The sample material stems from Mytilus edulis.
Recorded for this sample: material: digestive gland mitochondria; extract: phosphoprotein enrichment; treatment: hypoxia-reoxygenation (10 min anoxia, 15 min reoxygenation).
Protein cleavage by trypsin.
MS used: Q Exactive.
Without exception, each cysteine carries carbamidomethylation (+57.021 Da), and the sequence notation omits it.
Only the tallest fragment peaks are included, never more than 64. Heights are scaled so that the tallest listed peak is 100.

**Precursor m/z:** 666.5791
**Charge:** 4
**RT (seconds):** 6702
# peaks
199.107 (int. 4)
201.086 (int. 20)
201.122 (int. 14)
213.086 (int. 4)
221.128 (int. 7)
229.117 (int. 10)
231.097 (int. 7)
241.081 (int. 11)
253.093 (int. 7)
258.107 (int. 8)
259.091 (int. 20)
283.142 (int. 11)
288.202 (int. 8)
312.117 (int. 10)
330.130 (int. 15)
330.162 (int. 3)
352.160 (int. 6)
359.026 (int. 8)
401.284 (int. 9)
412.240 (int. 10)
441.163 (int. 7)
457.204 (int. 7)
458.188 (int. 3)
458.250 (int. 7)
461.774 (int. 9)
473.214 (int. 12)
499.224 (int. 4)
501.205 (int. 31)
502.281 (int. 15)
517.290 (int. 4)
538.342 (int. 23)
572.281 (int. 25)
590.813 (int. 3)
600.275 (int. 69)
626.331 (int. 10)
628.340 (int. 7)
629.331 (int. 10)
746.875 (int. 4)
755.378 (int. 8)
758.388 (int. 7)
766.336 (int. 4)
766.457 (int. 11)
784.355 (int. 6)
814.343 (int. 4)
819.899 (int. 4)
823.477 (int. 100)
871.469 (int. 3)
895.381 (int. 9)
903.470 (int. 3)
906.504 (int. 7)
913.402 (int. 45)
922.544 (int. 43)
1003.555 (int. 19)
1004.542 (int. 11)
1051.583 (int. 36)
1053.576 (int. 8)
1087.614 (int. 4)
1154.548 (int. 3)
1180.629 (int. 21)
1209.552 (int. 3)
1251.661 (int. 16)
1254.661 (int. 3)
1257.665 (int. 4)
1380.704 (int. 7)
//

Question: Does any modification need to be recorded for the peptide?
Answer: Nope.

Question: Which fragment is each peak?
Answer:
* 288.20 = y2
* 401.28 = y3
* 538.34 = y4
* 766.46 = y6
* 823.48 = y7
* 412.24 = y7++
* 922.54 = y8
* 461.77 = y8++
* 1051.58 = y9
* 1180.63 = y10
* 590.81 = y10++
* 1251.66 = y11
* 626.33 = y11++
* 1380.70 = y12
* 755.38 = y13++
* 501.21 = b4
* 600.28 = b5
* 784.36 = b7
* 913.40 = b8
* 457.20 = b8++
* 1154.55 = b11
* 517.29 = y9-H2O++
* 746.88 = y13-NH3++
* 766.34 = b7-H2O
* 895.38 = b8-H2O
* 221.13 = a2
* 473.21 = a4
* 572.28 = a5
* 201.09 = int. AE
* 201.12 = int. EV-CO
* 229.12 = int. EV
* 231.10 = int. EE-CO
* 241.08 = int. EE-H2O
* 253.09 = int. DH
* 258.11 = int. GAE
* 259.09 = int. EE
* 312.12 = int. AEE-H2O
* 330.13 = int. AEE
* 330.16 = int. SEI
* 352.16 = int. DHV
* 499.22 = int. FDHV

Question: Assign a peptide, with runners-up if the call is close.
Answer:
1) TFDHVPSEIGAEEAEEVGVEHLLR | very strong

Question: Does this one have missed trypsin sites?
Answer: None present.